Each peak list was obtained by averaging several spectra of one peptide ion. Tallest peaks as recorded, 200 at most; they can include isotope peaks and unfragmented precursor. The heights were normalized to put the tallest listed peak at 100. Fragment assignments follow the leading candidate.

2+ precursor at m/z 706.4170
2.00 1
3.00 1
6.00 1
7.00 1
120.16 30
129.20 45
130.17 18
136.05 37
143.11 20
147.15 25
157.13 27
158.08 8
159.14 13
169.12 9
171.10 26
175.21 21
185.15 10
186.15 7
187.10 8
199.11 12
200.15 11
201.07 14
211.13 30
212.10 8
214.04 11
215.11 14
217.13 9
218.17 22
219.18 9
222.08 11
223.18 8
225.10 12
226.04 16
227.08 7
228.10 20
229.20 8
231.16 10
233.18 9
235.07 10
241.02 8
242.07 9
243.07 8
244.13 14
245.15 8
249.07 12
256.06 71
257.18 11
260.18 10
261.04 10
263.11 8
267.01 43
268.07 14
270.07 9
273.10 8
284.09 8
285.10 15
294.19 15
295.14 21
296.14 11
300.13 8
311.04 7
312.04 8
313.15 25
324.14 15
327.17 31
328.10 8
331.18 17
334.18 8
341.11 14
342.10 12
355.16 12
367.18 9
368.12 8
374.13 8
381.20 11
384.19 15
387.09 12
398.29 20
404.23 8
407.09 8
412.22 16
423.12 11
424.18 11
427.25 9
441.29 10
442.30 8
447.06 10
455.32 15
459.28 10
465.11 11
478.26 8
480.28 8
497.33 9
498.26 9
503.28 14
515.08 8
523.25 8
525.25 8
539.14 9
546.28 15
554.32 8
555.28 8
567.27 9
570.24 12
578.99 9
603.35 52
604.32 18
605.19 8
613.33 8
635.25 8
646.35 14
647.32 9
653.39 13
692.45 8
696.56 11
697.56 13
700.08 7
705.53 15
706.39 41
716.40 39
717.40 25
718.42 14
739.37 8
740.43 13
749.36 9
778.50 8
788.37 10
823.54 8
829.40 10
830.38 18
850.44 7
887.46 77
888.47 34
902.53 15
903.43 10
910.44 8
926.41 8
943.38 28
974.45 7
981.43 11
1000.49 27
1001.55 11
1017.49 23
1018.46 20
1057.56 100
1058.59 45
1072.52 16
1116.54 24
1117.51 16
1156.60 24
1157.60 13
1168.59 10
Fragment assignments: 129.20 is a(2)+ or y(1)-H2O+, 147.15 is y(1)+, 157.13 is b(2)+, 201.07 is y(2)-NH3+, 218.17 is y(2)+, 228.10 is a(3)+, 256.06 is b(3)+, 313.15 is y(3)-H2O+, 327.17 is a(4)+, 331.18 is y(3)+, 355.16 is b(4)+, 384.19 is a(5)+, 412.22 is b(5)+, 441.29 is y(4)-H2O+, 459.28 is y(4)+, 497.33 is a(6)+, 525.25 is b(6)+, 546.28 is y(5)+, 554.32 is a(7)+, 578.99 is y(12)++, 603.35 is y(6)+, 604.32 is y(6)+ iso1, 697.56 is p-H2O++, 716.40 is y(7)+, 830.38 is y(8)+, 887.46 is y(9)+, 888.47 is y(9)+ iso1, 1000.49 is y(10)+, 1001.55 is y(10)+ iso1, 1057.56 is y(11)+, 1058.59 is y(11)+ iso1, 1156.60 is y(12)+, 1157.60 is y(12)+ iso1
Peptide call: VGVVGLGNIGSQIAK
Estimated probability: 99%
Modified residues: none | Molecular formula: C62H110N18O19 | Intensity explained: 38% | Order taken from the database: V1-G2

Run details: The sample was taken from Zea mays. Precursor fragmentation: HCD. Fragment tolerance: 0.5 m/z.